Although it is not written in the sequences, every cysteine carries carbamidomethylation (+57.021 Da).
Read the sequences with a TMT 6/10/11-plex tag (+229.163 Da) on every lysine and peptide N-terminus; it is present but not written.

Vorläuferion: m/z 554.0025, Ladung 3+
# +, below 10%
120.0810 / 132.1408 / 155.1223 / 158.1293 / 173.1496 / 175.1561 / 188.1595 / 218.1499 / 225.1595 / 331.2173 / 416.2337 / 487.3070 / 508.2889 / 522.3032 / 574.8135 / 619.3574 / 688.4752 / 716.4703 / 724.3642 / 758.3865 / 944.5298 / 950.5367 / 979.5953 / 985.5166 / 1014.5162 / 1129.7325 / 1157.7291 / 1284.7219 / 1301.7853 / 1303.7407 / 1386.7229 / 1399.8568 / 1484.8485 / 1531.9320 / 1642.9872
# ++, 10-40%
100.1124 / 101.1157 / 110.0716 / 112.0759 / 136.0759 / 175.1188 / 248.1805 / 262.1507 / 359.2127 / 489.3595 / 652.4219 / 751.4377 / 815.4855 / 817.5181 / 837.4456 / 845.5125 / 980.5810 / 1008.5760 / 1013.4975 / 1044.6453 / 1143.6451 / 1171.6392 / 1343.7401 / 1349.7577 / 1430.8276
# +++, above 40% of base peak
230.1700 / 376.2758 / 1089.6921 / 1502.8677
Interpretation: EKEYYLK (confidence 99%)
PTMs: only the fixed ones
Calculated mass: 1658.9852 Da
Mass error: +0.3 ppm
Cleavages seen: 6 of 6
Residues whose order the peaks leave open: none
Identified fragments:
  376.28 y1
  489.36 y2
  652.42 y3
  815.49 y4
  944.53 y5
  1301.79 y6
  359.21 b1
  716.47 b2
  845.51 b3
  1008.58 b4
  1171.64 b5
  1284.72 b6
  331.22 a1
  688.48 a2
  817.52 a3
  980.58 a4
  1143.65 a5
  136.08 Y immonium
  230.17 intact tag

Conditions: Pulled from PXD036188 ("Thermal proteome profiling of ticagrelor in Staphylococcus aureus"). In terms of species, the sample is from Staphylococcus aureus. Experimental condition: tmt mix: ticagrelor doses and temperatures (2D thermal proteome profiling). Enzyme: trypsin. Measurements were performed with Q Exactive as the instrument.